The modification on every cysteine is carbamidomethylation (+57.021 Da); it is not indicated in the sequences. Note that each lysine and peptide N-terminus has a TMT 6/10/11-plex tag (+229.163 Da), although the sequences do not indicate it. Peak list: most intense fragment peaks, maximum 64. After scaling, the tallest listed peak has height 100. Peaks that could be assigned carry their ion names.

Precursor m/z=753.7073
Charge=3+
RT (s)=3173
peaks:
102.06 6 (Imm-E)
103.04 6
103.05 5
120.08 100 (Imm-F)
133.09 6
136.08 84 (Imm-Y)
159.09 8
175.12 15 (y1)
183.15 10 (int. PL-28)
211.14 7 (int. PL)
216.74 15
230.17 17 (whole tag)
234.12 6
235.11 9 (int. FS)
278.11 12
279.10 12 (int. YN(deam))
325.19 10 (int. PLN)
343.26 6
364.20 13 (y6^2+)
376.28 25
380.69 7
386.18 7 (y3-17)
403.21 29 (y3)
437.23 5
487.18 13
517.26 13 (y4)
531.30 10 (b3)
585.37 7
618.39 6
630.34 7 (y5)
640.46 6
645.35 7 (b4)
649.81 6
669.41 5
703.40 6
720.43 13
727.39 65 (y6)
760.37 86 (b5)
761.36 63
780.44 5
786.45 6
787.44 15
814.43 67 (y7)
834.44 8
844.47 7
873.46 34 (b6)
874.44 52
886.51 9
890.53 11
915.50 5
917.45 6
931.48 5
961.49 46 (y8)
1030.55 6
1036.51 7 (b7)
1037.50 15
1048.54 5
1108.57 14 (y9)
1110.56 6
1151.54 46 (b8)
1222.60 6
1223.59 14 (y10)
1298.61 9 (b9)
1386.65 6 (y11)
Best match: ATENDIYN(deam)FFSPLNPMR - 95%
Modifications: deamidation on N8
Formula: C99[13C]4H152N23[15N]O31S
Theoretical neutral mass: 2258.0881 Da
Precursor error: +5.3 ppm
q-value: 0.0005
Neutral mass: 2258.100 Da
Residues whose order the peaks leave open: A1-E3, P15-M16

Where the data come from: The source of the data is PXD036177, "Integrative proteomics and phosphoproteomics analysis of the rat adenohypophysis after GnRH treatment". Sample: Rattus norvegicus. Sample conditions: material: adenohypophysis; multiplexed conditions: negative control and GnRH (gonadorelin) treated. Peptides were produced with trypsin as the protease. The fragmentation method was HCD, and the measurements were made on Q Exactive HF.